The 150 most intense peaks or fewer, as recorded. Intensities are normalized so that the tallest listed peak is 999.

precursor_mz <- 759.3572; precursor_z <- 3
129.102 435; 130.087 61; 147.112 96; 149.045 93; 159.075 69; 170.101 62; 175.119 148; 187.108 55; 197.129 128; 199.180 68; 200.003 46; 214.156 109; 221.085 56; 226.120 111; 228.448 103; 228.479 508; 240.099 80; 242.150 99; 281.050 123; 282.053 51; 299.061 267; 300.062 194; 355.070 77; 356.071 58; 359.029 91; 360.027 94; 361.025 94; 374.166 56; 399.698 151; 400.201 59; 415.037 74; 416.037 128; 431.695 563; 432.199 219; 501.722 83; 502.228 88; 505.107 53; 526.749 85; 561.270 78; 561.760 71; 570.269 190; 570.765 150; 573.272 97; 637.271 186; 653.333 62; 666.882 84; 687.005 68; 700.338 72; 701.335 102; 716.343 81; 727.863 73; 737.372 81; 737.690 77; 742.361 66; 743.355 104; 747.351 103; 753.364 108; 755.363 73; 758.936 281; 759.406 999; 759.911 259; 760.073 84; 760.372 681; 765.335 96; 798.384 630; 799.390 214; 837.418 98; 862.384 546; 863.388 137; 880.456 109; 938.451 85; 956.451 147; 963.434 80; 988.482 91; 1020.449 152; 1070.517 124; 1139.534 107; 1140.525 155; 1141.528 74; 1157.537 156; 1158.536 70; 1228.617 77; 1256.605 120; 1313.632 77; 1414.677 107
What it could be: {"QLEPRTETDSVGTPQSNGGM(ox)R": "strong, 90%"}
Chemical formula: C90H150N30O37S | Monoisotopic mass: 2275.0499 Da | Share of listed intensity explained: 45% | Cleavages seen: 9 of 20 | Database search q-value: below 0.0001 | From protein: Rac GTPase-activating protein 1 (RACGAP1, Q9H0H5) | Position in protein: 265-285 | Species: Homo sapiens | Precursor neutral mass: 2275.050 Da
Marked peaks: 175.119 (y1); 214.156 (a2); 242.150 (b2); 374.166 (y7-H2O(2+)); 399.698 (y8-CH4SO(2+)); 400.201 (y8-CH4SO(2+) isotope); 431.695 (y8(2+)); 432.199 (y8(2+) isotope); 501.722 (y10-H2O(2+)); 502.228 (y10-H2O(2+) isotope); 526.749 (b9-H2O(2+)); 570.269 (b10-H2O(2+)); 573.272 (y6-CH4SO); 637.271 (y6); 701.335 (y7-CH4SO); 747.351 (b14-H2O(2+)); 753.364 (prec-H2O(3+)); 765.335 (y7); 798.384 (y8-CH4SO); 799.390 (y8-CH4SO isotope); 837.418 (b7-NH3); 862.384 (y8); 863.388 (y8 isotope); 938.451 (b8-NH3); 956.451 (y10-CH4SO); 963.434 (y9); 1020.449 (y10); 1070.517 (b9); 1139.534 (b10-H2O); 1140.525 (b10-NH3); 1141.528 (b10-NH3 isotope); 1157.537 (b10); 1158.536 (b10 isotope); 1228.617 (a11); 1256.605 (b11); 1313.632 (b12); 1414.677 (b13)

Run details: Sample from Homo sapiens. Experimental condition: strain: HEK-293T; material: nuclear extract; extract: mNeonGreen-Trap immunoprecipitation. Cleavage enzyme: trypsin. Fragmentation was carried out by HCD, with Orbitrap Exploris 480 as the instrument.